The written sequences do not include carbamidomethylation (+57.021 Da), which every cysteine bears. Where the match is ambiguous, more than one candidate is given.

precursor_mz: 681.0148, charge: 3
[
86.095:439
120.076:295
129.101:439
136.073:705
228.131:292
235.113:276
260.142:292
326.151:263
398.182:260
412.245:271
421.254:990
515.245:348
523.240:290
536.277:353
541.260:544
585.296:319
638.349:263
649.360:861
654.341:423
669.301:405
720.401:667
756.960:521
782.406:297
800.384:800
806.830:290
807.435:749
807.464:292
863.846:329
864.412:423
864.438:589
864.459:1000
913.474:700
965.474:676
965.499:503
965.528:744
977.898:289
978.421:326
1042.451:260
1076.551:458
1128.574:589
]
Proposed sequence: MKPLDGSALYTGSALDFVR (99%)
Mods: none
Elemental formula: C91H145N23O28S
Intensity explained: 53%
Backbone bonds with an ion: 11 of 18
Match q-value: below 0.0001
Taxon: Homo sapiens
Residues the ladder does not order: M1-K2, P3-D5, G6-A8, F17-R19
Peak identities: 864.459 -> y8 | 421.254 -> y3 | 649.360 -> y5 | 800.384 -> b8 | 807.435 -> y7 | 136.073 -> Imm-Y | 913.474 -> b9 | 720.401 -> y6 | 1128.574 -> y10 | 541.260 -> internal PLDGSA | 965.499 -> y9 | 1076.551 -> b10 | 86.095 -> Imm-L/I | 536.277 -> y4 | 585.296 -> b5 | 260.142 -> b2

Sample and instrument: The analysed material came from Homo sapiens. Tryptic digest of 4 µg cell lysate injected directly on a 2 m, 100 µm i.d. monolithic silica C18 capillary column; 8 h gradient at 500 nL/min; TripleTOF 5600; UniProt search, 1% FDR. Digested with trypsin. The mass spectrometer used for acquisition was TripleTOF 5600.